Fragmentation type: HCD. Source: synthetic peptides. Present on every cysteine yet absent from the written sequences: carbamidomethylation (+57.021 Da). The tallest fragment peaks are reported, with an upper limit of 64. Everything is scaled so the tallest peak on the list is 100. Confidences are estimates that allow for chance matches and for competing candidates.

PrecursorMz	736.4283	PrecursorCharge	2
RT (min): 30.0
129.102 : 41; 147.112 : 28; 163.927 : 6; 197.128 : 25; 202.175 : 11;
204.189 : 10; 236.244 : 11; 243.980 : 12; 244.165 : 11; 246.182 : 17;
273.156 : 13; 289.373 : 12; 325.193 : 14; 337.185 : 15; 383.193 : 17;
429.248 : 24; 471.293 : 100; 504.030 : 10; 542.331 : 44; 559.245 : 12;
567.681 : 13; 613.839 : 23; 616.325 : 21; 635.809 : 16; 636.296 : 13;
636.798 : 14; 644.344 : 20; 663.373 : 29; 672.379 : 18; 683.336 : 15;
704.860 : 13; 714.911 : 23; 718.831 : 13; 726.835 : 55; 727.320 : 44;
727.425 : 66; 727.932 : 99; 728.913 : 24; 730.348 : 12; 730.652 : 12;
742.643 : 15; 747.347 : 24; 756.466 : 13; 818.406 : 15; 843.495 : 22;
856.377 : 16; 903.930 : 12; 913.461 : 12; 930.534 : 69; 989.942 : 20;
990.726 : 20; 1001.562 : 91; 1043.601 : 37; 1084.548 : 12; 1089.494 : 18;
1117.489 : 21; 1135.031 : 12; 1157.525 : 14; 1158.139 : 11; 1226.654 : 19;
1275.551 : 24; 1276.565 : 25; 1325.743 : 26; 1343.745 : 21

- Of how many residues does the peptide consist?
  It has 15 residues.

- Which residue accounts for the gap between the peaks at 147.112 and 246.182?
  The spacing comes out at 99.070. That corresponds to valine (V), residue mass 99.068.

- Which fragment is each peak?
  y1 147.11
y2 246.18
y4 471.29
y7 756.47
y8 843.50
y10 1043.60
y14 1343.75
y14^2 672.38
b3 273.16
b5 429.25
b6 542.33
b10 930.53
b11 1001.56
b13 1226.65
b13^2 613.84
b14 1325.74
b14^2 663.37
y1-H2O 129.10
prec-H2O^2 727.43
prec-H2O^2 isotope 727.93

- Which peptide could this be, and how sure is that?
  KGSGVLSSTLAPQVK
Chance of being right: 99%
Next best: none found

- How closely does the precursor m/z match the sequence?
  The m/z should be 736.4276 in theory, so the error is +1.0 ppm.

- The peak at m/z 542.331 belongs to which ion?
  m/z 542.331, ion b6, the first 6 residues (KGSGVL), charge 1+.

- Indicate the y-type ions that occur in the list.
  y1, y2, y4, y7, y8, y10 and y14.